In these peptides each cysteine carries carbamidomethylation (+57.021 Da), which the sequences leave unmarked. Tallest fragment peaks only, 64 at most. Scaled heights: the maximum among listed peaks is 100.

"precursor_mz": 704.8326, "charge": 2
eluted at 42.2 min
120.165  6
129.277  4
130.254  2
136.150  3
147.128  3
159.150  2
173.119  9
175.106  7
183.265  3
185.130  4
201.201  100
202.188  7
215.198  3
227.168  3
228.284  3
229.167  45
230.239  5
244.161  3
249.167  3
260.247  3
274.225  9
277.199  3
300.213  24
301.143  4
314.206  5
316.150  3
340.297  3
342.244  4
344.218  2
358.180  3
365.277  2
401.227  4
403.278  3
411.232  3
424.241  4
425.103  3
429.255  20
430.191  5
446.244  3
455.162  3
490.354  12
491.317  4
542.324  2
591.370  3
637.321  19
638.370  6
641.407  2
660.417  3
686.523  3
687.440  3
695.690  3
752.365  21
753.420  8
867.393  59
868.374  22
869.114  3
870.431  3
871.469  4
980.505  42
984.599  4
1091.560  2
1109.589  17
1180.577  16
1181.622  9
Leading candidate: DIAEIDDFSEVR (0.90)
Precursor error: -0.8 ppm | Explained intensity: 16% | Bonds covered: 3 of 11 | Neutral mass: 1407.651 Da | Residues the ladder does not order: D1-I5, F8-R12
Peaks accounted for:
m/z 637.321: y5
m/z 752.365: y6
m/z 867.393: y7

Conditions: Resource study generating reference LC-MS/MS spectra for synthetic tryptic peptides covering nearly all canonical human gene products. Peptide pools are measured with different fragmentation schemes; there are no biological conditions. Conditions of this sample: run type: standard. Fragmentation used: HCD. These are synthetic peptides, not a digest.